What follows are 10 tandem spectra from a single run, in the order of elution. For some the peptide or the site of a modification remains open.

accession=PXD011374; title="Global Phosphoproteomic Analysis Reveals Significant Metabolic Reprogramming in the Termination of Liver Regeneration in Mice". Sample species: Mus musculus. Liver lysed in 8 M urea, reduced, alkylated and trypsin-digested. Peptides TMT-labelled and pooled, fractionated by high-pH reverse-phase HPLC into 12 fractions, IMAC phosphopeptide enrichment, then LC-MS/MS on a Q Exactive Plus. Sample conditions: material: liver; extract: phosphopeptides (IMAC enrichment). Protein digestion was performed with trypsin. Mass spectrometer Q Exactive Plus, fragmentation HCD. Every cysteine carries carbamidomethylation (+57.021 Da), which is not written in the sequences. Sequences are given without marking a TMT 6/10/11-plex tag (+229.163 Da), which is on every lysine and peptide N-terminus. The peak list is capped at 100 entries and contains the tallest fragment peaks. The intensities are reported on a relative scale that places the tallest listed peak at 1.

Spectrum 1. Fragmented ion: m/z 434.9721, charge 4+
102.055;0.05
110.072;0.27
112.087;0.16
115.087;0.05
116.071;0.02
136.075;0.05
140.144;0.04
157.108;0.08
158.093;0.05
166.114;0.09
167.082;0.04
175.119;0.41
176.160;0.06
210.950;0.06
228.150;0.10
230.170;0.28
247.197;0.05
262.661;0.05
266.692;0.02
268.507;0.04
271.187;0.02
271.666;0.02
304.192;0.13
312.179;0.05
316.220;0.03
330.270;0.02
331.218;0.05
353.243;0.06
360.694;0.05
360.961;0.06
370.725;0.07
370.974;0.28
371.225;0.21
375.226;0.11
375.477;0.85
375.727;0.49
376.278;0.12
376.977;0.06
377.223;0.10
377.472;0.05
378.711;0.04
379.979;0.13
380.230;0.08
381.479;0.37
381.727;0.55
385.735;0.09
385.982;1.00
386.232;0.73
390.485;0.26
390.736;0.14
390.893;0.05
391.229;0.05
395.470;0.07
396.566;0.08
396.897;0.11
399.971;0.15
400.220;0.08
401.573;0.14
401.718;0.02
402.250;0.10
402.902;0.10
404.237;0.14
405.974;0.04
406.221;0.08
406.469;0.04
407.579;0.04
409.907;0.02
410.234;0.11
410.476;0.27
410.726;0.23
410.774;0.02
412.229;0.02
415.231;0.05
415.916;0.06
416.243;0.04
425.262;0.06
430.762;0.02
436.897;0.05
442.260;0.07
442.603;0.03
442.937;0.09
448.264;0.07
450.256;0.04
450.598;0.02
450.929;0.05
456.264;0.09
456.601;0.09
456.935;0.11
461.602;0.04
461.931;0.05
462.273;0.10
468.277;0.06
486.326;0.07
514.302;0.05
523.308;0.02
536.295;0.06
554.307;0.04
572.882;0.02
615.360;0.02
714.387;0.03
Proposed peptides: no confident match
Observed mass: 1735.859 Da

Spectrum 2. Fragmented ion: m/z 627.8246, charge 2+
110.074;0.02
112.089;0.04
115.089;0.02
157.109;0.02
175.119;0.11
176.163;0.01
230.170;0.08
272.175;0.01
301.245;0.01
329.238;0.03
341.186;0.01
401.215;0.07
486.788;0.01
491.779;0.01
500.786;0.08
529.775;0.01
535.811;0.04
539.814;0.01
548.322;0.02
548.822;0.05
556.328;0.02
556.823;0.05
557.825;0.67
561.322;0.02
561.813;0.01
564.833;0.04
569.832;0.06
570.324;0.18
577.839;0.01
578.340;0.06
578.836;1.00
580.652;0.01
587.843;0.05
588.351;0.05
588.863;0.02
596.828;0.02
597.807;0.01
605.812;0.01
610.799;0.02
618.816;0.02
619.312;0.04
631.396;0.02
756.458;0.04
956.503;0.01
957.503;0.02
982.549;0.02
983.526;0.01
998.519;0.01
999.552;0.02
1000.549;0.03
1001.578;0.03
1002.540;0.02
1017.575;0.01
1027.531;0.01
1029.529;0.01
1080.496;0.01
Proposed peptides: unknown
Observed mass: 1253.635 Da

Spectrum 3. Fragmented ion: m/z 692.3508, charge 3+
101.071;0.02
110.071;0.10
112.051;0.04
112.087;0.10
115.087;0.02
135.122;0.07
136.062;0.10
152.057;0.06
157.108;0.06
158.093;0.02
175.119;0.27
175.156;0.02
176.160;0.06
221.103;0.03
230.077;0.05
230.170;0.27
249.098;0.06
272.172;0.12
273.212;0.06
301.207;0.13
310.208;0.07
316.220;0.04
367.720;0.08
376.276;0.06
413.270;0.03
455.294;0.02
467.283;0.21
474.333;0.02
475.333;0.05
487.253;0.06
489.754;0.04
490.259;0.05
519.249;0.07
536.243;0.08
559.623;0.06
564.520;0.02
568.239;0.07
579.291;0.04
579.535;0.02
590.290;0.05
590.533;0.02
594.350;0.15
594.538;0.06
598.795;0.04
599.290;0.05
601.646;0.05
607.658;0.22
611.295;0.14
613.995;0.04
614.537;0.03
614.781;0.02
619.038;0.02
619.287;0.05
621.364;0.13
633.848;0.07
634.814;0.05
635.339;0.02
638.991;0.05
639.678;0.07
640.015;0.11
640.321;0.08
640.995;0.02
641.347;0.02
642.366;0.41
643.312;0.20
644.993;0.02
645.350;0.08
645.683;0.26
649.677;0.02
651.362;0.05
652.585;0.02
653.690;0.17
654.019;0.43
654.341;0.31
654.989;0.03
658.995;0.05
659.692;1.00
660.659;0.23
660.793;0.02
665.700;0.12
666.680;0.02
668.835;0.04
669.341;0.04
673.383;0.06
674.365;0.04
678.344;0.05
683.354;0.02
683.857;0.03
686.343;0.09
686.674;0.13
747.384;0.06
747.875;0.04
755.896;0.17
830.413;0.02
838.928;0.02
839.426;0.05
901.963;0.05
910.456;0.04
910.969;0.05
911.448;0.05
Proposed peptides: none found
Observed mass: 2074.031 Da

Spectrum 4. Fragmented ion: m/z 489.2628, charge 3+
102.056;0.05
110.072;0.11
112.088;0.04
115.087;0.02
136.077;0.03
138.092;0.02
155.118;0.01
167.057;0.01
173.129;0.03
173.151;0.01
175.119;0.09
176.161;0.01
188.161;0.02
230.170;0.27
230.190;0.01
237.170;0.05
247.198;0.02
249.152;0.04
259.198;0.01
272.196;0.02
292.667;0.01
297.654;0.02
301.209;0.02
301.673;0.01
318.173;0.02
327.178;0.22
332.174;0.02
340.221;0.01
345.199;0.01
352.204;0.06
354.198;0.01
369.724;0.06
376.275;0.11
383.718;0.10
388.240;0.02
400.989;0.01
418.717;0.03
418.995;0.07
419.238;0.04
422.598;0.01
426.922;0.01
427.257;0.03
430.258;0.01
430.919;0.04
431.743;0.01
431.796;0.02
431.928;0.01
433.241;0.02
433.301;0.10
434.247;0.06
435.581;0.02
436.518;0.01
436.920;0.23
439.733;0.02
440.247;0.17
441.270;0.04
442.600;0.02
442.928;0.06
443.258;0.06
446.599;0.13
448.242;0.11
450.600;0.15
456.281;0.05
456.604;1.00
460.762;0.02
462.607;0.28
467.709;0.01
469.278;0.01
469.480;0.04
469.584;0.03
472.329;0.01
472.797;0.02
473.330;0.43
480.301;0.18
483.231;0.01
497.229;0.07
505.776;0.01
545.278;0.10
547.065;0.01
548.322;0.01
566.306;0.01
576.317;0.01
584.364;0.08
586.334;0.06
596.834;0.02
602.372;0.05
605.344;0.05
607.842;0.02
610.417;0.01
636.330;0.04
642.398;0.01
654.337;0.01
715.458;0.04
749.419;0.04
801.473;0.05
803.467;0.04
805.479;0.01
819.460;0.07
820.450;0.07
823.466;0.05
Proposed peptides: no confident match
Observed mass: 1464.767 Da

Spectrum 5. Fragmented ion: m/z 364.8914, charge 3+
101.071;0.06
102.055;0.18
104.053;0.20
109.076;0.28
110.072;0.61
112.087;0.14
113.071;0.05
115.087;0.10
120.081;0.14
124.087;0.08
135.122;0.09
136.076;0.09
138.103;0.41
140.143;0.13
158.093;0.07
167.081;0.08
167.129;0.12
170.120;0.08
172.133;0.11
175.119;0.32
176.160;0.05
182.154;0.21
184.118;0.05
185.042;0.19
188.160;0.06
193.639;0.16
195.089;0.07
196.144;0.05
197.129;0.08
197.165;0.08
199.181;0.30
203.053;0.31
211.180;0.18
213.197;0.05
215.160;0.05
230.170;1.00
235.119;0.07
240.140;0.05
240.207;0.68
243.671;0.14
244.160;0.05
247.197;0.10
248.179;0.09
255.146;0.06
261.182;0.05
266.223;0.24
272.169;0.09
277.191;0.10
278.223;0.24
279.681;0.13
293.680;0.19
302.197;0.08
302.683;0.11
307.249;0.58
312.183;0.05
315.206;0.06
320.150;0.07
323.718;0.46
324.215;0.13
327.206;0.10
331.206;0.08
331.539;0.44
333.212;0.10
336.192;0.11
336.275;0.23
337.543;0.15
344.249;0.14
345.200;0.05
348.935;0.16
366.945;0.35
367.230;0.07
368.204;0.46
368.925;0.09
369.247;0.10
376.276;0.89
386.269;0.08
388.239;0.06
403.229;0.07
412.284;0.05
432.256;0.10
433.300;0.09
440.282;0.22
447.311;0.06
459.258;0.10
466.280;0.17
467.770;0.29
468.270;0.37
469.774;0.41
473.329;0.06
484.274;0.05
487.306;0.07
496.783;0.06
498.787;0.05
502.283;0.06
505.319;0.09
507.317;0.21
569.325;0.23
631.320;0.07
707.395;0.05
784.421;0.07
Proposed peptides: unidentified
Observed mass: 1091.652 Da

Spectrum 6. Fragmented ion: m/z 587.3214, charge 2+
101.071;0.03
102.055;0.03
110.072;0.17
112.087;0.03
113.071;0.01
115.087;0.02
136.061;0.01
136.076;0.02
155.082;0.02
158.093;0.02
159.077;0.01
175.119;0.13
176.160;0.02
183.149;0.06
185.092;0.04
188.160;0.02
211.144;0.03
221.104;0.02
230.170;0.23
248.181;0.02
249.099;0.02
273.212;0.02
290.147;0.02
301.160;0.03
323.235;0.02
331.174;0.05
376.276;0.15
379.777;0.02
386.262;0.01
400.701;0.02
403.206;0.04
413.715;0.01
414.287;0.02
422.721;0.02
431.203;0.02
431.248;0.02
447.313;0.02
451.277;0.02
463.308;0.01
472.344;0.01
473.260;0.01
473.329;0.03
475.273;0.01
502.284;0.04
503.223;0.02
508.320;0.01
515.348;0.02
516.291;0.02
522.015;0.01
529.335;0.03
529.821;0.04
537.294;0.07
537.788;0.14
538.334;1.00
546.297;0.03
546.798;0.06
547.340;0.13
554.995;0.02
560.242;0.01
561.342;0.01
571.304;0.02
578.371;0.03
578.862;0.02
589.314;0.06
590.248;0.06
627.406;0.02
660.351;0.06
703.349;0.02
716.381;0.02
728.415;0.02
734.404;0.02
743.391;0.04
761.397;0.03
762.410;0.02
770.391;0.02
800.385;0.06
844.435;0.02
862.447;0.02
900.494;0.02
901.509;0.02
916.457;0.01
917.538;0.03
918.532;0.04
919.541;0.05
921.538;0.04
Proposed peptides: no confident match
Observed mass: 1172.628 Da

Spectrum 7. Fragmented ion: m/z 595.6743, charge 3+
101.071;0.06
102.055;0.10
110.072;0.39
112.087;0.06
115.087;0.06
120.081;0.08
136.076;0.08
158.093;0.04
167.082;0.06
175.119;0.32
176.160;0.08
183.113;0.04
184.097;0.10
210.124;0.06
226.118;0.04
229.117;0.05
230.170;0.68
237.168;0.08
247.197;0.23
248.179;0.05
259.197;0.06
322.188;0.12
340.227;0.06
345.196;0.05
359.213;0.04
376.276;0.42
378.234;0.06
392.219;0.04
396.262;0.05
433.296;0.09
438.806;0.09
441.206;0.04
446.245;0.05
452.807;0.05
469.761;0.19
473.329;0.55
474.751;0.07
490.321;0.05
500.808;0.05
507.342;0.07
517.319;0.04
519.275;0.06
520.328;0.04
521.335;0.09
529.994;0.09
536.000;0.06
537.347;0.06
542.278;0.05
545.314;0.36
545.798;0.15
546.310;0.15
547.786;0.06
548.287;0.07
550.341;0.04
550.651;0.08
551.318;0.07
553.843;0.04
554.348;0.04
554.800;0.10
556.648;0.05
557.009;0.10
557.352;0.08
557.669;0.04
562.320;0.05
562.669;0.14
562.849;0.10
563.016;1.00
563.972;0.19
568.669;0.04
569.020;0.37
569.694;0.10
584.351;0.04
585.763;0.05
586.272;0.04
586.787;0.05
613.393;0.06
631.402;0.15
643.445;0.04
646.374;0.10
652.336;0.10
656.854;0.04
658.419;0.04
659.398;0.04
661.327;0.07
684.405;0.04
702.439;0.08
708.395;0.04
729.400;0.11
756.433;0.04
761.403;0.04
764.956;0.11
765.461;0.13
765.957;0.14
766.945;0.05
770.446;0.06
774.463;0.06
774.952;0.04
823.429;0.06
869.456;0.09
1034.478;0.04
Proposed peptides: none found
Observed mass: 1784.001 Da

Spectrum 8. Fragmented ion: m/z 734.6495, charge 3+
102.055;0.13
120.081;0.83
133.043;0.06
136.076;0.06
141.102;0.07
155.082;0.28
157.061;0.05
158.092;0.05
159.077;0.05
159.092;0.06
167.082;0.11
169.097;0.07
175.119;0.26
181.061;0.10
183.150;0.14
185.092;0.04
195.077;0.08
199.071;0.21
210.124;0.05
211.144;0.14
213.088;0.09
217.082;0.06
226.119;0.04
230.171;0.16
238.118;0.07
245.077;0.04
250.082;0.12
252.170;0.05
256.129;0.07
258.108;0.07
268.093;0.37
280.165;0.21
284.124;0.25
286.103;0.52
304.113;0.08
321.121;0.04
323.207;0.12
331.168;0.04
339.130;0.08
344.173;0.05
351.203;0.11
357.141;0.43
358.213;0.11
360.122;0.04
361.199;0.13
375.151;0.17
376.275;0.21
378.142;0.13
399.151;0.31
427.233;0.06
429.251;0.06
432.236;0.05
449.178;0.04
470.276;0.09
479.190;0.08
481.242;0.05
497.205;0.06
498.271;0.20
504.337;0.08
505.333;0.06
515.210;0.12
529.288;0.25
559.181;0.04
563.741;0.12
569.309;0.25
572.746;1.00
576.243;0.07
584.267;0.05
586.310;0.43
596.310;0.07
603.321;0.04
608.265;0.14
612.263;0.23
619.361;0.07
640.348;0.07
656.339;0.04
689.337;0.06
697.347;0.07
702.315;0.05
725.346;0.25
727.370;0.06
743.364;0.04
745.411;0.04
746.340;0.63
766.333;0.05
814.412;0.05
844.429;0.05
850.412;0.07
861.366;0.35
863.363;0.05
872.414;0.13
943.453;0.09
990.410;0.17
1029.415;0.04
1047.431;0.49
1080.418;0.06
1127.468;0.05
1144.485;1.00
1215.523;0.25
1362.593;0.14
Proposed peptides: unknown
Observed mass: 2200.927 Da

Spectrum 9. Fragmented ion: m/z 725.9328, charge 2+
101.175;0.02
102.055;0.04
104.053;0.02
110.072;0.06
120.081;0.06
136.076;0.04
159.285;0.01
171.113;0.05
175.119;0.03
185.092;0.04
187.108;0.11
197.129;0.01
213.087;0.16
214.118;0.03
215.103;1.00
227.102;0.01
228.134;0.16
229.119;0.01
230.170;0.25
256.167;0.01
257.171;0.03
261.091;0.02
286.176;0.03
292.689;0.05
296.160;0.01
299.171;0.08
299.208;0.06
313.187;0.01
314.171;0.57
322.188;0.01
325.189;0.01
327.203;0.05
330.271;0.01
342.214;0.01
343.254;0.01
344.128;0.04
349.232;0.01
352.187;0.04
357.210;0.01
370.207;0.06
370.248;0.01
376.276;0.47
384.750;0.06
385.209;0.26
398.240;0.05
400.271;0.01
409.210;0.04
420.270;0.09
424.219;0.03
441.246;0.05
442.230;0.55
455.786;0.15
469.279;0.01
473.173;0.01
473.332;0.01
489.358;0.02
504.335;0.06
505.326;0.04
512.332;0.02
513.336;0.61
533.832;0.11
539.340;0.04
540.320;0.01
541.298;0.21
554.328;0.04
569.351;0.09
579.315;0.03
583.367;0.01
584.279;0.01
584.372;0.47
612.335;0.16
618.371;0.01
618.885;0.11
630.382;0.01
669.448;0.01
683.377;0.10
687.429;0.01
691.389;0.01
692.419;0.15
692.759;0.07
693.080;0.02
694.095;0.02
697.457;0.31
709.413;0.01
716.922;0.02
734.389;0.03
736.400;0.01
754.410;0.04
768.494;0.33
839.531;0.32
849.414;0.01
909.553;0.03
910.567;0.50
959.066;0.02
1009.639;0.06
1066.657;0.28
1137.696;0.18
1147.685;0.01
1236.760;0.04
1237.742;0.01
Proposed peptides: unidentified
Observed mass: 1449.851 Da

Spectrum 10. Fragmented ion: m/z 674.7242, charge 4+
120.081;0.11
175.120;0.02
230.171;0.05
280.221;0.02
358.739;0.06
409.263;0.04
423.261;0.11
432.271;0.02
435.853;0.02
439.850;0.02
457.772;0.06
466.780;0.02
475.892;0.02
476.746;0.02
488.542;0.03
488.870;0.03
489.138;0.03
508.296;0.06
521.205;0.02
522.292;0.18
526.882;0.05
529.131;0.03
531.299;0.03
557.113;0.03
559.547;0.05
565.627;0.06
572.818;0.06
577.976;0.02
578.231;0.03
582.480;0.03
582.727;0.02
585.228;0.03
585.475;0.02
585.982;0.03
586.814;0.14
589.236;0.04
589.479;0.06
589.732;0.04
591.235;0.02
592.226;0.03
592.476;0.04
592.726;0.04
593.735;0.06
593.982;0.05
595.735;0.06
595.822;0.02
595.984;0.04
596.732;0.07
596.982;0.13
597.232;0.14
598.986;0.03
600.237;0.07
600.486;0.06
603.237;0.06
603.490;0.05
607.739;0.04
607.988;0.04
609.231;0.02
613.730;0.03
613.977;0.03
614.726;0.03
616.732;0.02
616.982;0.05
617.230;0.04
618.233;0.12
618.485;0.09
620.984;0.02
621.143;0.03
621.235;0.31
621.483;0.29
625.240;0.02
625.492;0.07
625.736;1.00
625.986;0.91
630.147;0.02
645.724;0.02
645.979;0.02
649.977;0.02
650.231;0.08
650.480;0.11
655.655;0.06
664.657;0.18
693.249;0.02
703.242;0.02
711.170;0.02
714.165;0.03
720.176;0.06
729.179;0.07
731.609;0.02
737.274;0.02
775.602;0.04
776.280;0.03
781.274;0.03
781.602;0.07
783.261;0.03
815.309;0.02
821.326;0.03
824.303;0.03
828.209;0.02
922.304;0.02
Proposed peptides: unidentified
Observed mass: 2694.868 Da